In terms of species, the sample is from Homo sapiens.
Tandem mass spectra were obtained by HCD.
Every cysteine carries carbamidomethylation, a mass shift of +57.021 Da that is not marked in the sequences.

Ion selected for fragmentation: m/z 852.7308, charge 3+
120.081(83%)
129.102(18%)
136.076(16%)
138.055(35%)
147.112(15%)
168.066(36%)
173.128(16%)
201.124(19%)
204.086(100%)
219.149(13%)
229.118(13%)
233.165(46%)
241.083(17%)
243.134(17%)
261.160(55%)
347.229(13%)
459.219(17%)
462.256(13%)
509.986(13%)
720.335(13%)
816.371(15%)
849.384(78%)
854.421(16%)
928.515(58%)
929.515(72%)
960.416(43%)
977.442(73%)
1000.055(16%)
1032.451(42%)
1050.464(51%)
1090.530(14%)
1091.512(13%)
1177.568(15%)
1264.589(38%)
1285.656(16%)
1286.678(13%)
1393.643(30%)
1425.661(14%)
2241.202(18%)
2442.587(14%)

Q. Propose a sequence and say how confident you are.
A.
  IFLDSEESELESSIQEEEDSLK 0.99

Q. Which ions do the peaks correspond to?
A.
immonium F 120.081
y7 849.384
y8 977.442
b2 261.160
b9 1050.464
a2 233.165
y8-NH3 960.416
b9-H2O 1032.451
y11 1264.589
y12 1393.643
int. SI 201.124
y1-H2O 129.102
int. EL 243.134
int. SI-CO 173.128
b7-H2O 816.371
y10 1177.568
y1 147.112
y9 1090.530
int. LD 229.118
y6 720.335
y3 347.229
y4 462.256

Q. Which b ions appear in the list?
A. b2 and b9.

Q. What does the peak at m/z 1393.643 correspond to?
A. m/z 1393.643 is assigned as y12, that is, the last 12 residues (ESSIQEEEDSLK), charge 1+.

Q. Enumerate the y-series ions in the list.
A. y1, y3, y4, y6, y7, y8, y9, y10, y11 and y12.

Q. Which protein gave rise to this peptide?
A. Protein sel-1 homolog 1 (SEL1L, Q9UBV2), residues 59 to 80.